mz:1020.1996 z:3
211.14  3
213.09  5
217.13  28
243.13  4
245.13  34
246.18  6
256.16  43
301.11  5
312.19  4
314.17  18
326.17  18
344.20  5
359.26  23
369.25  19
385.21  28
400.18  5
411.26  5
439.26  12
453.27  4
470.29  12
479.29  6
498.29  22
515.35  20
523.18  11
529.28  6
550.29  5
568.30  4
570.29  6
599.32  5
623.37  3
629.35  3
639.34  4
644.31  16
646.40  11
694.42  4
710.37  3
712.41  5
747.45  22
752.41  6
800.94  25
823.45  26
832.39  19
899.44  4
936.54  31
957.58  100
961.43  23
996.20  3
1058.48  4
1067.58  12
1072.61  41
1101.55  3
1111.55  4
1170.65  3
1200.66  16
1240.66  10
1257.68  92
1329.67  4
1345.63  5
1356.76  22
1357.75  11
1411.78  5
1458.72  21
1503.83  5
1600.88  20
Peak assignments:
246.18 y2 +VK
359.26 y3 +L
515.35 y5 +GV
646.40 y6 +M
747.45 y7 +T
957.58 y9 +PI
479.29 y9²⁺
1072.61 y10 +D
1200.66 y11 +Q
1257.68 y12 +G
629.35 y12²⁺
1356.76 y13 +V
1503.83 y14 +F
752.41 y14²⁺
1600.88 y15 +P
800.94 y15²⁺
256.16 b3 +AIA
369.25 b4 +L
498.29 b5 +E
710.37 b7 +PD
823.45 b8 +L
936.54 b9 +I
1067.58 b10 +M
1329.67 b12 +FD
1458.72 b13 +E
470.29 y9-H2O²⁺
1240.66 y12-NH3
211.14 int(PI)
213.09 int(PD)
217.13 int(PF-CO)
243.13 int(LE)
245.13 int(PF)
301.11 int(GQD)
312.19 int(PIT)
314.17 int(ALE)
326.17 int(PDL)
344.20 int(PFV)
400.18 int(VGQD)
439.26 int(PDLI)
523.18 int(MFDE)
529.28 int(PFVGQ)
570.29 int(PDLIM)
599.32 int(PITMGV)
644.31 int(PFVGQD)
Peptide call: AIALEPDLIMFDEPFVGQDPITMGVLVK 99%
Modified residues: none; Precursor mass error: -1.2 ppm; Cleavages seen: 20 of 27; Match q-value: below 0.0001; Species: Escherichia coli

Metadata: Organisms in this study: Escherichia coli and Bacillus subtilis subsp. subtilis 6051-HGW. Recorded for this sample: strain: K12; material: cells; medium: M9 minimal medium with glucose; treatment: glucose-2-13C labeling; dose: 0% 13C2 glucose (natural abundance). Protein digestion was performed with trypsin. Peptides were fragmented with HCD and the spectra were recorded on Q Exactive Plus.